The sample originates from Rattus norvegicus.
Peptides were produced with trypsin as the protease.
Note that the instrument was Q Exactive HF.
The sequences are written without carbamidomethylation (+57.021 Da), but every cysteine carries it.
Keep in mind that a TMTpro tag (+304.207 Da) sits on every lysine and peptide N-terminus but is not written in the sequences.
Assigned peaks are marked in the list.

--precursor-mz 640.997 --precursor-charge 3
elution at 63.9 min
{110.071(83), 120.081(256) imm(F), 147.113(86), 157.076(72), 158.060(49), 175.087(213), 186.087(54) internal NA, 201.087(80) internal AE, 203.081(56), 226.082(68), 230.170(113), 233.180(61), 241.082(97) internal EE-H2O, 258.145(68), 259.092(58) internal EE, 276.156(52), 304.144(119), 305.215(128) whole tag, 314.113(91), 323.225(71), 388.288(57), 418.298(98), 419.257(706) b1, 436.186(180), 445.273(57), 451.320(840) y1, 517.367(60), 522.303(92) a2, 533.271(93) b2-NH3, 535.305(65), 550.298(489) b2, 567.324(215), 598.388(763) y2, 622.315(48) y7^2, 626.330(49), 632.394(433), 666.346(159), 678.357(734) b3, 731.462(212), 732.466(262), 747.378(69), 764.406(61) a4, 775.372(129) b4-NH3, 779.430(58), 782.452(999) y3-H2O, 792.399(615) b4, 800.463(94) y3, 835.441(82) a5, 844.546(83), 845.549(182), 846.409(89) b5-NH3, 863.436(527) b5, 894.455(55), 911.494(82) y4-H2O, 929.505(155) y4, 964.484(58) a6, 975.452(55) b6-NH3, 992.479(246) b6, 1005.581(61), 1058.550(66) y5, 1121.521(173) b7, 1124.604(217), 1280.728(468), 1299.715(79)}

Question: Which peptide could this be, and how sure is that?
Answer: NMQNAEEW[Oxidation]FK [0.90]